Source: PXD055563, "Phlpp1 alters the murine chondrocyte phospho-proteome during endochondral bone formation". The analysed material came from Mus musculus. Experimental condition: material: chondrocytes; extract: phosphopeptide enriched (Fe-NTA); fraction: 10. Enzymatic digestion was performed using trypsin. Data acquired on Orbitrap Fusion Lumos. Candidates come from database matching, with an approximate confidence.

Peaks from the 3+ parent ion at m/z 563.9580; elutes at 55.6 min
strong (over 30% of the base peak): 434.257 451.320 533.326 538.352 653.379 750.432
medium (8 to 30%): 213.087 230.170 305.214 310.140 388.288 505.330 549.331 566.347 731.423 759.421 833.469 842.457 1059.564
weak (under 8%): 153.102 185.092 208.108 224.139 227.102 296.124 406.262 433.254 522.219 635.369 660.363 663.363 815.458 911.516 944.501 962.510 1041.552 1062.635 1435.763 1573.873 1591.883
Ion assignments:
- 451.320: y1 +K(+304.21)
- 538.352: y2 +S
- 653.379: y3 +D
- 750.432: y4 +P
- 434.257: b1 +(+304.21)-E
- 533.326: b2 +V
- 759.421: b4 +PE
- 635.369: y3-H2O
- 833.469: y5-H3PO4
- 962.510: y6-H3PO4
- 1059.564: y7-H3PO4
- 842.457: b5-H3PO4
- 406.262: a1
- 505.330: a2
- 731.423: a4
- 185.092: internal-PD-CO
- 213.087: internal-PD
- 227.102: internal-PE
- 305.214: intact tag
Candidate: (+304.21)-EVPET(+79.97)PDSK(+304.21)
How sure: very high
Lower-ranked matches: nothing close
Mods: a TMTpro tag on the N-terminus, phosphorylation on T5 and a TMTpro tag on K9 | Chemical formula: C58[13C]14H119N12[15N]4O27P | Theoretical neutral mass: 1688.8519 Da | Share of listed intensity explained: 78% | Cleavages seen: 7 of 8 | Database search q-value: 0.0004 | Species: Mus musculus | Precursor neutral mass: 1688.852 Da | Order taken from the database: P3-E4